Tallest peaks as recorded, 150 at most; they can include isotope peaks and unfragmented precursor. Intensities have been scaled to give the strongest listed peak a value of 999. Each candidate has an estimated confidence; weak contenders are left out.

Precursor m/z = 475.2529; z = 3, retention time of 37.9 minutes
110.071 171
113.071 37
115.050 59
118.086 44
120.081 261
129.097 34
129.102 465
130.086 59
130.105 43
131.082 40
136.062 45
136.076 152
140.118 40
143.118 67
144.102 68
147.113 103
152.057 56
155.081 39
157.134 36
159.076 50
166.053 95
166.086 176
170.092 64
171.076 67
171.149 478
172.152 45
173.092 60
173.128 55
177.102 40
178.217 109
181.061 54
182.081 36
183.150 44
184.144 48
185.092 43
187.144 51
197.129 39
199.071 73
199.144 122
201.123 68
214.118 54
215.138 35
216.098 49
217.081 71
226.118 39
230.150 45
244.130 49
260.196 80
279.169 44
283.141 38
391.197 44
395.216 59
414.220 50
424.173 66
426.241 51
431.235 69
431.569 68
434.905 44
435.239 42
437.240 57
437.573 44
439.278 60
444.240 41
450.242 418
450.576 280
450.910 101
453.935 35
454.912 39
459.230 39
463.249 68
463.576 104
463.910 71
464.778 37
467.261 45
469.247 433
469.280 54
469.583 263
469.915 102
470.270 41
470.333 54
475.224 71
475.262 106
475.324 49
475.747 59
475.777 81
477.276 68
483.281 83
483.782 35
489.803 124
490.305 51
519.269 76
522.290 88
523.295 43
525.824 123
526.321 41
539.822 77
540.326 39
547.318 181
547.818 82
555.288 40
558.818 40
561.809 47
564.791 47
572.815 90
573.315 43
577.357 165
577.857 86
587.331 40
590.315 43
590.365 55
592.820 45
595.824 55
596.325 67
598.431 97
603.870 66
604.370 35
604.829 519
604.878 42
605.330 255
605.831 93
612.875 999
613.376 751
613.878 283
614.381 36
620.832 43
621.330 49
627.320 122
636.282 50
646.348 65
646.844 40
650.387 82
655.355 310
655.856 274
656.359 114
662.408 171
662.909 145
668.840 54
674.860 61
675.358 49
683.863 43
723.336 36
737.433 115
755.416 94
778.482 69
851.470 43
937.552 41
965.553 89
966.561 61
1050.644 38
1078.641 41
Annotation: [(115.050, "b2"), (120.081, "imm(F)"), (166.086, "y1"), (216.098, "b3"), (279.169, "y2"), (437.240, "y11+++"), (437.573, "y11+++ 13C"), (439.278, "y7++"), (469.247, "parent-H2O+++"), (469.583, "parent-H2O+++ 13C"), (469.915, "parent-H2O+++ 13C2"), (489.803, "y8++"), (490.305, "y8++ 13C"), (522.290, "y4"), (523.295, "y4 13C"), (547.318, "y9++"), (547.818, "y9++ 13C"), (595.824, "y10-H2O++"), (596.325, "y10-H2O++ 13C"), (604.829, "y10++"), (605.330, "y10++ 13C"), (605.831, "y10++ 13C2"), (620.832, "b12-H2O++"), (621.330, "b12-H2O++ 13C"), (646.348, "y11-H2O++"), (646.844, "y11-H2O++ 13C"), (650.387, "y5"), (655.355, "y11++"), (655.856, "y11++ 13C"), (656.359, "y11++ 13C2"), (674.860, "y12-H2O++"), (675.358, "y12-H2O++ 13C"), (683.863, "y12++"), (778.482, "y6")]
Sequence: GGTDDTVKKKDLF
Estimated probability: 0.99
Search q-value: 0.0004 | Protein's organism: Homo sapiens

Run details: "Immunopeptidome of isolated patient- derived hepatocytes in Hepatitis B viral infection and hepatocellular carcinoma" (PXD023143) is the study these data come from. Taxon: Homo sapiens. Sample conditions: extract: HLA-I bound peptides (immunoprecipitation). These are peptides measured without any protease digest. MS2 spectra: HCD, acquired on Orbitrap Fusion Lumos.